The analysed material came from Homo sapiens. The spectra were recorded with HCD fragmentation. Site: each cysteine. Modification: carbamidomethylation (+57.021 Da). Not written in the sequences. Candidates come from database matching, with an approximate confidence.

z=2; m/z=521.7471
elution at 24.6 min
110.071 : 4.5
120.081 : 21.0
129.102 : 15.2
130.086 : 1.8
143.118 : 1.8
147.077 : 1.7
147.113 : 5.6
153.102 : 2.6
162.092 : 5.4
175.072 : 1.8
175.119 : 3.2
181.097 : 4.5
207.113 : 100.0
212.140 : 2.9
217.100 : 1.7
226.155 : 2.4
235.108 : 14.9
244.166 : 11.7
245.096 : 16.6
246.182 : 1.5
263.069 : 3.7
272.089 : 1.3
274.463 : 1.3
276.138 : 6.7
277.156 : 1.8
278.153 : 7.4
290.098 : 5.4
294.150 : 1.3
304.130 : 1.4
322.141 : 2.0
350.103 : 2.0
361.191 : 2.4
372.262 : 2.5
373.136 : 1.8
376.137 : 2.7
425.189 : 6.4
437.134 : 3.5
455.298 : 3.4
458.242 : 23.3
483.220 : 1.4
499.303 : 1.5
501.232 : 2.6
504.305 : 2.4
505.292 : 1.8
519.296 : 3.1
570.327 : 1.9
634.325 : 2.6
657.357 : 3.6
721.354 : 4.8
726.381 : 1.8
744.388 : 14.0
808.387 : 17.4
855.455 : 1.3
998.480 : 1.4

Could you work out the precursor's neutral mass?
Take the m/z, subtract 1.00728, multiply what remains by 2, and you get 1041.480 Da.

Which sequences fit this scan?
SFSSDM[Oxidation]KPK (0.99)

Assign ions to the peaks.
* 207.113 = a2
* 120.081 = F immonium
* 808.387 = y7
* 129.102 = y1-H2O
* 235.108 = b2
* 744.388 = y7-CH4SO
* 244.166 = y2
* 276.138 = internal M[Oxidation]K
* 147.113 = y1
* 290.098 = internal SSD
* 721.354 = y6
* 263.069 = internal DM[Oxidation]
* 657.357 = y6-CH4SO
* 437.134 = internal SSDM[Oxidation]
* 455.298 = y4-CH4SO
* 519.296 = y4
* 634.325 = y5
* 372.262 = y3
* 226.155 = y2-H2O
* 350.103 = internal SDM[Oxidation]
* 322.141 = b3
* 570.327 = y5-CH4SO
* 130.086 = y1-NH3
* 175.072 = internal SS
* 147.077 = internal SS-CO
* 217.100 = b2-H2O
* 304.130 = b3-H2O
* 272.089 = internal SSD-H2O

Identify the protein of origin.
Liver carboxylesterase 1 (CES1, P23141), residues 454 to 462.